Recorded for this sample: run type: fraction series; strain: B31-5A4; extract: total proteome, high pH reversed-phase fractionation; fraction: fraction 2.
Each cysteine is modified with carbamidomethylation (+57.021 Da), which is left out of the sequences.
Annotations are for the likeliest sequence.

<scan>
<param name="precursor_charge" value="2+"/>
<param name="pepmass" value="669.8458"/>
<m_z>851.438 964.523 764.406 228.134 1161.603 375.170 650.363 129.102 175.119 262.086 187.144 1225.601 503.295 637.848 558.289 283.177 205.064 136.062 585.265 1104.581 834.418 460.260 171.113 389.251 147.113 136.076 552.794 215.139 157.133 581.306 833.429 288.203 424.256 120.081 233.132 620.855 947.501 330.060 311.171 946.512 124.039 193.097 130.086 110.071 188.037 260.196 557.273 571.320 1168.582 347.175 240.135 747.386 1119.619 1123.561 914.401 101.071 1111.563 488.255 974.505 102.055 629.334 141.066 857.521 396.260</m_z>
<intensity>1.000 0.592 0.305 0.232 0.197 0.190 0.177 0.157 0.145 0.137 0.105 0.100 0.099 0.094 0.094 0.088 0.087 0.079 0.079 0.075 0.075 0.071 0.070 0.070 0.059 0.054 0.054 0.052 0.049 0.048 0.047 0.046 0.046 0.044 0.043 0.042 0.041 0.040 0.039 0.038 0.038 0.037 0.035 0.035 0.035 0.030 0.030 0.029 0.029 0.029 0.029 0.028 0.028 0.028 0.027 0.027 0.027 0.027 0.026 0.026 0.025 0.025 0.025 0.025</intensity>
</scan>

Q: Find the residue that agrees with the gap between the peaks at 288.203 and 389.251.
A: The observed gap, 101.048, agrees with the residue mass of threonine (T), 101.048.

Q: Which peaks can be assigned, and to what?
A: 120.081 = immonium F, 171.113 = b2, 175.119 = y1, 187.144 = int(TI-CO), 205.064 = int(GM(ox)), 215.139 = int(TI), 228.134 = b3, 262.086 = int(GGM(ox)), 288.203 = y2, 311.171 = b4-CH4SO, 347.175 = a4, 375.170 = b4, 389.251 = y3, 424.256 = b5-CH4SO, 460.260 = a5, 488.255 = b5, 503.295 = y4, 557.273 = b6-H2O, 637.848 = precursor-CH4SO++, 650.363 = y5, 747.386 = y6-NH3, 764.406 = y6, 833.429 = y7-H2O, 834.418 = y7-NH3, 851.438 = y7, 946.512 = y8-H2O, 947.501 = y8-NH3, 964.523 = y8, 1104.581 = y10-CH4SO, 1111.563 = y9, 1161.603 = y11-CH4SO, 1168.582 = y10, 1225.601 = y11

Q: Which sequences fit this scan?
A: LGGM(ox)LSNFNTIR - confident

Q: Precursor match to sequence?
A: The theoretical m/z is 669.8454, which gives an error of +0.7 ppm.

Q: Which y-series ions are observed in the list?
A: y1, y2, y3, y4, y5, y6, y7, y8, y9, y10 and y11.